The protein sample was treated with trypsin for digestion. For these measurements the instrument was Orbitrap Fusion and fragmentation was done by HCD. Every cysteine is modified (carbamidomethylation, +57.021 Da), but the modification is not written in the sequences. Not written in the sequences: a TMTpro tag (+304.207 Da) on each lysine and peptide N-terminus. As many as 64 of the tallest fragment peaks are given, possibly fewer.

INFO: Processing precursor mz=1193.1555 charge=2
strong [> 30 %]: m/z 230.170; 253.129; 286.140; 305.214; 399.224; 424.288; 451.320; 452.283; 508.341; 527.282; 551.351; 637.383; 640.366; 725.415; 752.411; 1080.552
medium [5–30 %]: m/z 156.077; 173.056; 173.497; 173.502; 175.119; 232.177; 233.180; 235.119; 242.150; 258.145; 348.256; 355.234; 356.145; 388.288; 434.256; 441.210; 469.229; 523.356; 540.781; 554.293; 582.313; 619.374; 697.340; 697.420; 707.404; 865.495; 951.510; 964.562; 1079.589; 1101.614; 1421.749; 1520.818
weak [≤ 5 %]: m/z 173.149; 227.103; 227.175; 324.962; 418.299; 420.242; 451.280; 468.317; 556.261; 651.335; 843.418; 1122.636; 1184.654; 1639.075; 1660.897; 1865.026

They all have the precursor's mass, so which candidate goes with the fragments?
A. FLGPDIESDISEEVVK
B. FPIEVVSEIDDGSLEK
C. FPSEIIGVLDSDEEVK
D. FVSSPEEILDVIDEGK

FVSSPEEILDVIDEGK, choice D.

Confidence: 99%
Assigned peaks:
227.103,internal-PE
227.175,internal-IL
305.214,tag ion
356.145,internal-PEE
424.288,a(1)
451.320,y(1)
452.283,b(1)
469.229,internal-PEEI
508.341,y(2)
523.356,a(2)
551.351,b(2)
582.313,internal-PEEIL
619.374,y(3)-H2O
637.383,y(3)
697.340,internal-PEEILD
697.420,a(4)
707.404,b(4)-H2O
725.415,b(4)
752.411,y(4)
865.495,y(5)
951.510,b(6)
964.562,y(6)
1079.589,y(7)
1080.552,b(7)
1421.749,b(10)
1520.818,b(11)
1660.897,y(12)